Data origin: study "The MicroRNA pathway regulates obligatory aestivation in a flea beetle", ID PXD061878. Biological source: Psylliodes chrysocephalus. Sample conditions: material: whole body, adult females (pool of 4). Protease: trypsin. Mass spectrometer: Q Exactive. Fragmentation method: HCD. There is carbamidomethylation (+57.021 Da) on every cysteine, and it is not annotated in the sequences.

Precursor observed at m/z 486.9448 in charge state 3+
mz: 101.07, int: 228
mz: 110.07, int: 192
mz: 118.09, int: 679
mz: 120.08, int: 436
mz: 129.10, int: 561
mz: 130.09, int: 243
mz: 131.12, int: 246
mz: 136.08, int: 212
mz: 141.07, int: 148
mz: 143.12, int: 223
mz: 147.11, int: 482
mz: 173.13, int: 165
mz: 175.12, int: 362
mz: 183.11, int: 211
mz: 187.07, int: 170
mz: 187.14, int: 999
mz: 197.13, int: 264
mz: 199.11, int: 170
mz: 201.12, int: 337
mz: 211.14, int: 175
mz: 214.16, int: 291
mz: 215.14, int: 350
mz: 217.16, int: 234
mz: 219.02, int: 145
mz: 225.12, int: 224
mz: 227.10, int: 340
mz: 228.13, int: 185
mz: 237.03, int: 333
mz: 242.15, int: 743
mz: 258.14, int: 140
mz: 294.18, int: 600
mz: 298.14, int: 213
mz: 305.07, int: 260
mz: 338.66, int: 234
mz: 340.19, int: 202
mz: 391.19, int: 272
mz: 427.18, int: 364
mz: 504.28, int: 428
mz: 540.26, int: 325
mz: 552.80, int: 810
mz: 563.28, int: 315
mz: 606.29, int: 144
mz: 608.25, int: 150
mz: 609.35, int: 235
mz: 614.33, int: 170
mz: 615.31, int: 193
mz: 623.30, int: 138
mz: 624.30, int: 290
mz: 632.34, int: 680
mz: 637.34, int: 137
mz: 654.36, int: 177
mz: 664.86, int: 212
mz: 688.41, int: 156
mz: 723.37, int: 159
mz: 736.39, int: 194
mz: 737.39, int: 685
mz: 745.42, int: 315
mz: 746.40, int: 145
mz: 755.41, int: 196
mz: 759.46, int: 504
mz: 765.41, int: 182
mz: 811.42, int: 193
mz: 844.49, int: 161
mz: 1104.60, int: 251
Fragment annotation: y1 = 147.11, y2 = 294.18, y6 = 765.41, y8^2 = 504.28, y9 = 1104.60, y9^2 = 552.80, y10^2 = 609.35, b2 = 242.15, y1-H2O = 129.10, y1-NH3 = 130.09, y11-NH3^2 = 664.86, b2-NH3 = 225.12, a2 = 214.16, imm. Q = 101.07, imm. F = 120.08
Assignment: IQLPELLDKDFK 0.99
PTMs: none; Formula: C68H111N15O20; Calculated mass: 1457.8130 Da; Intensity explained: 31%; Species: Psylliodes chrysocephalus
Another precursor seems to contribute: ADLSVQVIQLSER (3+, m/z 486.60): y1 = 175.12, b2 = 187.07, y3 = 391.19, y5 = 632.34, y6 = 745.42, y7 = 844.49